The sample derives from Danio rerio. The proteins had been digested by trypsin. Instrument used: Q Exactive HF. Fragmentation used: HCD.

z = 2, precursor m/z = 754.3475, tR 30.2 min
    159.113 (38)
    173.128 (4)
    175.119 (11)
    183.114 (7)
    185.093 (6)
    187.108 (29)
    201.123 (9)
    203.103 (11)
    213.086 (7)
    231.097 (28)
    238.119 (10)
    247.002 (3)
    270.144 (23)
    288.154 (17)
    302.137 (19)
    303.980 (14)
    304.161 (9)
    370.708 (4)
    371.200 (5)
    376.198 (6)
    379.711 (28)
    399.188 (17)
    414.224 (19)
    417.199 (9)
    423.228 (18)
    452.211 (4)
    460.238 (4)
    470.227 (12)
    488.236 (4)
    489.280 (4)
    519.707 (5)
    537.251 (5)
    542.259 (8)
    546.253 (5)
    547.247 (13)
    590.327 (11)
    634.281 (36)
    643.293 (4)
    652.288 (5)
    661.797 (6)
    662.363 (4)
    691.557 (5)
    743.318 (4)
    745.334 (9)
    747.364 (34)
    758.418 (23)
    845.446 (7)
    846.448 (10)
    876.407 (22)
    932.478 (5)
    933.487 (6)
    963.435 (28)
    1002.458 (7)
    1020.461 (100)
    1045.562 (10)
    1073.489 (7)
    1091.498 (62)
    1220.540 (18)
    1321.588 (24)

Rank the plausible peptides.
SVTEAGSELSNEER
Match confidence: 99%
Also possible: none found

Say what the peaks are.
159.113	a2
173.128	internal VT-CO
175.119	y1
183.114	internal VT-H2O
187.108	b2
201.123	internal VT
203.103	internal TE-CO
213.086	internal TE-H2O
231.097	internal TE
270.144	b3-H2O
288.154	b3
302.137	internal TEA
304.161	y2
399.188	b4-H2O
417.199	b4
460.238	a5
470.227	b5-H2O
488.236	b5
537.251	y10-H2O++
546.253	y10++
547.247	y4
634.281	y5
652.288	y12-H2O++
743.318	b8-H2O
747.364	y6
876.407	y7
963.435	y8
1002.458	y9-H2O
1020.461	y9
1073.489	y10-H2O
1091.498	y10
1220.540	y11
1321.588	y12

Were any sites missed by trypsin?
No.

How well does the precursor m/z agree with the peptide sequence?
The deviation from the calculated m/z of 754.3472 is +0.4 ppm.

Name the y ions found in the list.
y1, y2, y4, y5, y6, y7, y8, y9, y10, y11 and y12.